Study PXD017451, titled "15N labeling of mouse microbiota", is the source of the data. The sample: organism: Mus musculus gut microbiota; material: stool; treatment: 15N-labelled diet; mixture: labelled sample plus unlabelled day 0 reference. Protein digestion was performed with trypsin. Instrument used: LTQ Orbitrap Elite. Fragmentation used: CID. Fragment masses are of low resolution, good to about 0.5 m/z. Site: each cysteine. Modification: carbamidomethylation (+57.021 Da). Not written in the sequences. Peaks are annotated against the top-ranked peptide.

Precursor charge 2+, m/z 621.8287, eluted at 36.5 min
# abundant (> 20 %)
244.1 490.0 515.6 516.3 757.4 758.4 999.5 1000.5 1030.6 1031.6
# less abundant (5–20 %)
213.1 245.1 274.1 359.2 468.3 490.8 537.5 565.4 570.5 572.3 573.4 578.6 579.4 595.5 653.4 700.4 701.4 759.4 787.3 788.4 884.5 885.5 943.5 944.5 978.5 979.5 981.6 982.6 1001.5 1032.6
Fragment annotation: 244.1 y(2); 359.2 y(3); 572.3 y(6); 700.4 y(7); 757.4 y(8); 943.5 y(9); 1030.6 y(10); 565.4 y(11)^2; 213.1 b(2); 884.5 b(9); 999.5 b(10); 468.3 b(4)-H2O; 653.4 b(6)-H2O; 981.6 b(10)-H2O
Proposed sequence: LVSWGQGGVDPK (confidence 99%)
Mods: none
Molecular formula: C56H87N15O17
Explained intensity: 30%
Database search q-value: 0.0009
Neutral mass: 1241.643 Da
Order taken from the database: G7-V9, P11-K12